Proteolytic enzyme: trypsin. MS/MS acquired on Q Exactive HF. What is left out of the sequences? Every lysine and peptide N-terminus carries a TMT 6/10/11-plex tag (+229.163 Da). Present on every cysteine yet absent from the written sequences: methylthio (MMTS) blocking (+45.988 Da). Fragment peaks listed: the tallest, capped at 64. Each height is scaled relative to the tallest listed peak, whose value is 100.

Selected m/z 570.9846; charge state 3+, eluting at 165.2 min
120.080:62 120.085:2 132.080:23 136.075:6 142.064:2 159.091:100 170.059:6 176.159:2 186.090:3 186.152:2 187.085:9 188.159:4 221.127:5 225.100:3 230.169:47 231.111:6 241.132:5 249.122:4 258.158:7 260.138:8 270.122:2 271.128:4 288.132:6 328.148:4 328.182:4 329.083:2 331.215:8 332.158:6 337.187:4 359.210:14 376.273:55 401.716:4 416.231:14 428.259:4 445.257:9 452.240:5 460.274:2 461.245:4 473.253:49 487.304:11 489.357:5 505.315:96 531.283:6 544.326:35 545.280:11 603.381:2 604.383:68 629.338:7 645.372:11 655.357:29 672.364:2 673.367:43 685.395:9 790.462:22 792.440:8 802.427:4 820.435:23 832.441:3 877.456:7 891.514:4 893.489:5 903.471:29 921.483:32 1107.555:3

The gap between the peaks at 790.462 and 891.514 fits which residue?
Gap: 101.052 | Match: threonine (T) | Residue mass: 101.048

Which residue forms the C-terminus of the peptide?
K = lysine.

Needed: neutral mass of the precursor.
That works out to 1709.932 Da: (m/z − 1.00728) × 3.

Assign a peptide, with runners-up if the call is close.
EGGVTFTWVEK
Confidence: 99%
Competing matches: nothing close

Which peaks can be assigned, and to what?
{"imm(F)": 120.080, "imm(W)": 159.091, "TF-CO internal": 221.127, "intact tag": 230.169, "TF-H2O internal": 231.111, "TF internal": 249.122, "TW-CO internal": 260.138, "TW-H2O internal": 270.122, "TW internal": 288.132, "a1": 331.215, "b1": 359.210, "y1": 376.273, "b2": 416.231, "a3": 445.257, "b3": 473.253, "y2-H2O": 487.304, "y2": 505.315, "y3": 604.383, "a5": 645.372, "b5-H2O": 655.357, "b5": 673.367, "y4": 790.462, "a6": 792.440, "b6-H2O": 802.427, "b6": 820.435, "y5": 891.514, "a7": 893.489, "b7-H2O": 903.471, "b7": 921.483, "b8": 1107.555}